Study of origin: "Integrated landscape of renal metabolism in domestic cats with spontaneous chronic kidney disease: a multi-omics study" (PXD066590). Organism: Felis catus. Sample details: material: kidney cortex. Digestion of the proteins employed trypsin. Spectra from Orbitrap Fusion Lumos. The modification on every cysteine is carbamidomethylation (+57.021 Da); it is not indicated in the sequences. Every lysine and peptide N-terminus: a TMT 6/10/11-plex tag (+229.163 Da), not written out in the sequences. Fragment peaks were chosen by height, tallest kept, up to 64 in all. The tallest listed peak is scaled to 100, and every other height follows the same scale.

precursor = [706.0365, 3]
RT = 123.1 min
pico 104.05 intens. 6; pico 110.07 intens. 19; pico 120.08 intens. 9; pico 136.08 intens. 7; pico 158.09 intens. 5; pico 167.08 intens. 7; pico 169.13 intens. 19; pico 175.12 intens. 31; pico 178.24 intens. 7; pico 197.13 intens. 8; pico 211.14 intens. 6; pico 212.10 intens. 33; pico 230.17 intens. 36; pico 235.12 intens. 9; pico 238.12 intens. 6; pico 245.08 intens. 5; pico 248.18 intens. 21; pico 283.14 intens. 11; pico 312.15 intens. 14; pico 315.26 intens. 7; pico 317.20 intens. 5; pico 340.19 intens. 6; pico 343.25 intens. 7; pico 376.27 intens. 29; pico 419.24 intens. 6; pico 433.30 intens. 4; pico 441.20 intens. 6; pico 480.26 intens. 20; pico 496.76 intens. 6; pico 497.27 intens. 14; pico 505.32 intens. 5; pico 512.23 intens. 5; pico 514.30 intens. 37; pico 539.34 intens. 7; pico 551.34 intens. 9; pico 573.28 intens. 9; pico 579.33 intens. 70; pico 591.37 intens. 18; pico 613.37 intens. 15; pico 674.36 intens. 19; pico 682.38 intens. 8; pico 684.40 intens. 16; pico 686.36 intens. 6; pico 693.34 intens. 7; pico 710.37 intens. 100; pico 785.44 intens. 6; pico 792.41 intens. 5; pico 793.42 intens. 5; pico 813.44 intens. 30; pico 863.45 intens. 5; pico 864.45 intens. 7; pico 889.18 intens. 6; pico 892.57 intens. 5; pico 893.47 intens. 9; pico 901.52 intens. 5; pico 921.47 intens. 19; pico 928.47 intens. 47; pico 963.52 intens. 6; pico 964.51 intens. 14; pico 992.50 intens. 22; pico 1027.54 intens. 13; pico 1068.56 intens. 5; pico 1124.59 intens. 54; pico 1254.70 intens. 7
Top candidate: SYVMPNAPVDEAVPLER
Estimated probability: 99%
Modifications: only the fixed ones | Formula: C91[13C]4H151N22[15N]O29S | Calculated monoisotopic mass: 2115.0873 Da | Precursor mass error: +0.2 ppm | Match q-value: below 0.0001 | Species: Felis catus
Interpreted peaks: 104.05 -> immonium M; 136.08 -> immonium Y; 158.09 -> y1-NH3; 169.13 -> PV-CO internal; 175.12 -> y1; 197.13 -> PV internal; 211.14 -> PL internal; 212.10 -> PN internal; 230.17 -> whole tag; 245.08 -> DE internal; 283.14 -> PNA internal; 312.15 -> PVD internal; 317.20 -> b1; 340.19 -> PLE internal; 441.20 -> PVDE internal; 480.26 -> b2; 497.27 -> y4-NH3; 512.23 -> PVDEA internal; 514.30 -> y4; 551.34 -> a3; 579.33 -> b3; 613.37 -> y5; 682.38 -> a4; 684.40 -> y6; 710.37 -> b4; 813.44 -> y7; 893.47 -> a6; 921.47 -> b6; 928.47 -> y8; 964.51 -> a7; 992.50 -> b7; 1027.54 -> y9; 1124.59 -> y10